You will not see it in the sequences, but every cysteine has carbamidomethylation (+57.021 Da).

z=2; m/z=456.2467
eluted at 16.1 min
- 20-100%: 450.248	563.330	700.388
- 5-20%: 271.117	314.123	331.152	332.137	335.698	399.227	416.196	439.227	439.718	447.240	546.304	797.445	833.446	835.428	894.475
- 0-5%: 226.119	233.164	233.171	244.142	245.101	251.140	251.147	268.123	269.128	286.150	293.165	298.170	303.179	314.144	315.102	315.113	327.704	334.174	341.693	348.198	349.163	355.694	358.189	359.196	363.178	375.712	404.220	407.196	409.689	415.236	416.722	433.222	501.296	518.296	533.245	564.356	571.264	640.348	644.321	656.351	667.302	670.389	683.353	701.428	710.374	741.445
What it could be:
#1 NPHLFQR (confidence 99%)
Molecular formula: C41H62N14O10 | Calculated monoisotopic mass: 910.4773 Da | Mass error: +1.7 ppm | Matched intensity: 61% | Cleavages seen: 5 of 6 | Source protein: Integration host factor subunit beta (ihfB, Q57FM3) | Position in protein: 14-20 | Order not fixed by the main ion series: Q6-R7
Fragment assignments: y4 563.33; y5 700.39; y3 450.25; b3-17 332.14; prec-18(2+) 447.24; y4-17 546.30; y6(2+) 399.23; b3-18 331.15; y6 797.45; y3-17 433.22; y2 303.18; b3 349.16; y2-17 286.15

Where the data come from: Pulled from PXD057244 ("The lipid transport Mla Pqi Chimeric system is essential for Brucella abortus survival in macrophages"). Sample species: Brucella abortus. The study characterises Mpc, a lipid transport complex with homology to the Mla and Pqi systems, in Brucella abortus, looking at its roles in envelope stress tolerance, macrophage survival and outer membrane vesicle lipid composition. This proteomics dataset is a Strep-tag pull-down of MpcA from a strain carrying chromosomal MpcA-StrepTag, used to identify its interaction partners. Recorded for this sample: material: cell lysate; extract: Strep-tag affinity pull-down of MpcA (MagStrep XT beads). enzyme=trypsin. MS used: timsTOF Pro.